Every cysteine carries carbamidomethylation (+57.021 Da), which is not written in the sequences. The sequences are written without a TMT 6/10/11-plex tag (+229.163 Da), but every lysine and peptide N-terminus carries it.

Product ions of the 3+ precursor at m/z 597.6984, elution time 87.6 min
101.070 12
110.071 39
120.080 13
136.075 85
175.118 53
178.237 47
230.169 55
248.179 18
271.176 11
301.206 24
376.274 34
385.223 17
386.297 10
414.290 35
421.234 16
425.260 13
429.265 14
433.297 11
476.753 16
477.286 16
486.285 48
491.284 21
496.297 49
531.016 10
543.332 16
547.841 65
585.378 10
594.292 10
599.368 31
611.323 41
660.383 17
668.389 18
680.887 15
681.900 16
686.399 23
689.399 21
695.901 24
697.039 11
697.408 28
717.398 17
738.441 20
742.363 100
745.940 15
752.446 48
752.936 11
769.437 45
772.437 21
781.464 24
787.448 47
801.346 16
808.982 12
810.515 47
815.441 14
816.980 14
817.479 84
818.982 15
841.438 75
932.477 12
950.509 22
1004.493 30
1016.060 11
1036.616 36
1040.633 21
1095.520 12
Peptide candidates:
- ALPGEQRPLQALIR	99%
Calculated monoisotopic mass: 1790.0729 Da
Precursor mass error: +0.2 ppm
Bond coverage: 8 of 13
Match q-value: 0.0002
From protein: Insulin-like growth factor-binding protein 1 (IGFBP1, A0ABI7X2I0)
Position in protein: 88-101
Protein's organism: Felis catus
Precursor neutral mass: 1790.073 Da
Stretches of unproven order: P3-E5, Q6-R7, P8-Q10
Matched peaks: Q immonium (101.070); y1 (175.118); whole tag (230.169); y2-NH3 (271.176); b1 (301.206); a2 (386.297); b2 (414.290); b7++ (491.284); y9++ (547.841); b10++ (660.383); y12-NH3++ (680.887); y12++ (689.399); b11++ (695.901); b5 (697.408); y13++ (745.940); b12++ (752.446); b13++ (808.982); y7 (810.515)
Further peaks fit a co-eluting peptide: AQGLSTYVMDAHIR (3+), giving y3 (425.260); b2 (429.265); b3 (486.285); y4 (496.297); b4 (599.368); y5 (611.323); b5 (686.399); y6 (742.363); b6 (787.448); b7 (950.509); y8 (1004.493)

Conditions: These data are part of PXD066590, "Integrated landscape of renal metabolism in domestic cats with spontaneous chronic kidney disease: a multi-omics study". The material is from Felis catus. Sample conditions: material: kidney cortex. For digestion, trypsin was used. The instrument in this experiment was Orbitrap Fusion Lumos.